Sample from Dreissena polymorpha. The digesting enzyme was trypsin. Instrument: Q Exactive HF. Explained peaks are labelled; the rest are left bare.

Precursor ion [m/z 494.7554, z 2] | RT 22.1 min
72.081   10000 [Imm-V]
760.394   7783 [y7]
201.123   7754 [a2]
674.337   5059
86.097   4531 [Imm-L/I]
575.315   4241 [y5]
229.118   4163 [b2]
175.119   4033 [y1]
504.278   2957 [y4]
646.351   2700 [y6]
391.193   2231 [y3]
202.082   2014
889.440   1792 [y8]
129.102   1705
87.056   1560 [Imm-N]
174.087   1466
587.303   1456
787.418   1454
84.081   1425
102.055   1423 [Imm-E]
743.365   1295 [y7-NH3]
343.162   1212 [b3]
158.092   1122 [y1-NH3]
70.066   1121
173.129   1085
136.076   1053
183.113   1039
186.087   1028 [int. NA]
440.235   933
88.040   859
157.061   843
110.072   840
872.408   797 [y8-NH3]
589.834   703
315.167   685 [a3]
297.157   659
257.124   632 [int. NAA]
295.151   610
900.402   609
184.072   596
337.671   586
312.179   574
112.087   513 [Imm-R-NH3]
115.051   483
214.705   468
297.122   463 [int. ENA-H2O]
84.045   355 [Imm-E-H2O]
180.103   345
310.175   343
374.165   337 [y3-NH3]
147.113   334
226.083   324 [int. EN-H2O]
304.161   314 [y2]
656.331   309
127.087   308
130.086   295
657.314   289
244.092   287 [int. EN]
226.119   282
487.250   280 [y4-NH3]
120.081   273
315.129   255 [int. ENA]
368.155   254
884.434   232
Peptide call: VENAALSER
Match confidence: near certain
Mods: none | Elemental formula: C40H69N13O16 | Calculated monoisotopic mass: 987.4985 Da | Bond coverage: 8 of 8 | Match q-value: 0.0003 | Protein match: Sushi domain-containing protein (DPMN_150157, A0A9D4FFV8) | Measured neutral mass: 987.496 Da | Order not fixed by the main ion series: none